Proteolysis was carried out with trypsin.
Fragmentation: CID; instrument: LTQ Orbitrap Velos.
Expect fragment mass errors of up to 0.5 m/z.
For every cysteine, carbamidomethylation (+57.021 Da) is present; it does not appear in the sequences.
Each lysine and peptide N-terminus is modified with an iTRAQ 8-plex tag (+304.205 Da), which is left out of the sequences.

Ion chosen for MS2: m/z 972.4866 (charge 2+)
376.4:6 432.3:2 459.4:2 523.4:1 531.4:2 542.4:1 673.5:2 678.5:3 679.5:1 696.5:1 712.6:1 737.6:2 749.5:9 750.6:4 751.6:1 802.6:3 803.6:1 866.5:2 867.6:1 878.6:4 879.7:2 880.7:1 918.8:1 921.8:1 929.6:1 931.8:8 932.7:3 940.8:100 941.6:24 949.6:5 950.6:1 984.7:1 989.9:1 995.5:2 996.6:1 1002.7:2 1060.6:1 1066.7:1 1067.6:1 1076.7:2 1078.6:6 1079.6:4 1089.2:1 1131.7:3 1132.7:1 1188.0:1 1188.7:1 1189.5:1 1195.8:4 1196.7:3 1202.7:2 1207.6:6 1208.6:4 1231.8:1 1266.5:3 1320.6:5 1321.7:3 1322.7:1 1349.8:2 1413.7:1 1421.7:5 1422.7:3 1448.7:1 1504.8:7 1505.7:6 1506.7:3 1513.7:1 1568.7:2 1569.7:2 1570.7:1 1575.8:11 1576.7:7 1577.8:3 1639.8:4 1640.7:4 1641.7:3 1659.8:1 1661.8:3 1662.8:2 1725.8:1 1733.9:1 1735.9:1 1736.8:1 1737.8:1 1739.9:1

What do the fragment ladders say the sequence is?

The uncharged mass of the precursor at m/z 972.4866 (2+) is 1942.959 Da.

y ladder, read from the C-terminal end, beginning with water plus a proton (19.018):
y? 432.3: +413.3 = a stretch that the mass alone does not identify
y? 678.5: +246.2 = a gap that fits D + M, or F + V, or M(+15.99) + V (order open)
y? 749.5: +71.0 = A
y? 878.6: +129.1 = E
y? 949.6: +71.0 = A
y? 1078.6: +129.0 = E
y? 1207.6: +129.0 = E
y? 1320.6: +113.0 = L/I
y? 1421.7: +101.1 = T
y? 1568.7: +147.0 = tentatively F, or M(+15.99)
From the final y ion to the full peptide (MH+): 375.3 = A with the terminal +304.21

b ions, from the N-terminus, starting at a proton (1.007):
b1 376.4: +375.4 = A with the terminal +304.21
b? 866.5: +490.1 = a stretch that the mass alone does not identify
b? 995.5: +129.0 = E
b? 1195.8: +200.3 = a gap that fits A + E, or L/I + S, or T + V (order open)
b? 1266.5: +70.7 = A
b? 1569.7: +303.2 = a gap that fits F + R, or M(+15.99) + R (order open)
Last b ion to MH+ minus water: 356.3 = a stretch that the mass alone does not identify

Joining the ladders at b 1569.7 and y 432.3: 57.0 = G

Result: A[147.0 Da]TLEEAEA[246.2 Da]G[356.3 Da], incomplete where a mass is shown. Leu and Ile weigh the same, so both are written L.

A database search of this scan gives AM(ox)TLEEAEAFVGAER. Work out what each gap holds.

147.0 Da is M(ox), whose residues add up to 147.035.
246.2 Da is FV, whose residues add up to 246.137.
356.3 Da is AER, whose residues add up to 356.181.
Its calculated mass is 1942.961 Da, and the precursor gives 1942.959.

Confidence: 0.99
Annotation:
376.4,b(1)+
432.3,y(4)+
678.5,y(6)+
679.5,y(6)+ isotope
749.5,y(7)+
750.6,y(7)+ isotope
866.5,b(5)+
867.6,b(5)+ isotope
878.6,y(8)+
879.7,y(8)+ isotope
949.6,y(9)+
950.6,y(9)+ isotope
995.5,b(6)+
996.6,b(6)+ isotope
1078.6,y(10)+
1079.6,y(10)+ isotope
1195.8,b(8)+
1196.7,b(8)+ isotope
1207.6,y(11)+
1208.6,y(11)+ isotope
1266.5,b(9)+
1320.6,y(12)+
1321.7,y(12)+ isotope
1421.7,y(13)+
1422.7,y(13)+ isotope
1568.7,y(14)+
1569.7,b(12)+
1570.7,b(12)+ isotope